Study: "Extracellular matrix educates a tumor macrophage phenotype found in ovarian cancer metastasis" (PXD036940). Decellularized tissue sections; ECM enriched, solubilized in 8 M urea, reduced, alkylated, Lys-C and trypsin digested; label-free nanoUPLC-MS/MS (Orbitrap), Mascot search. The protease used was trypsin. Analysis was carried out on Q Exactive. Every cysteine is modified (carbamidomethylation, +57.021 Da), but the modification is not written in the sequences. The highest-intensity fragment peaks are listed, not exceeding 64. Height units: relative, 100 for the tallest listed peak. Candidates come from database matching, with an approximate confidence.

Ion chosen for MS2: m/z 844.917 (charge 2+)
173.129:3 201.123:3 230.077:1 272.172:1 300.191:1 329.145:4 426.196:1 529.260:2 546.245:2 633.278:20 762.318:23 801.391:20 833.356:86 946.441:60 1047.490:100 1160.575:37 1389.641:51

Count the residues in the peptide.
15 amino acid residues.

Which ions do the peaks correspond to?
y2 272.17, y4 546.25, y5 633.28, y6 762.32, y7 833.36, y8 946.44, y9 1047.49, y10 1160.58, y12 1389.64, b2 201.12, b3 300.19, b5 529.26, a2 173.13, ND internal 230.08, VND internal 329.15

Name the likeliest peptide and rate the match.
{"SIVNDLTIAESNCPR": "99%"}

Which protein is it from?
Collagen alpha-3(VI) chain (COL6A3, P12111), residues 2427 to 2441.

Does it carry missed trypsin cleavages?
No site was missed.

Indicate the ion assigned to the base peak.
m/z 1047.490 is labelled y9, which refers to the last 9 residues (TIAESNCPR), charge 1+.

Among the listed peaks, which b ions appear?
b2, b3 and b5.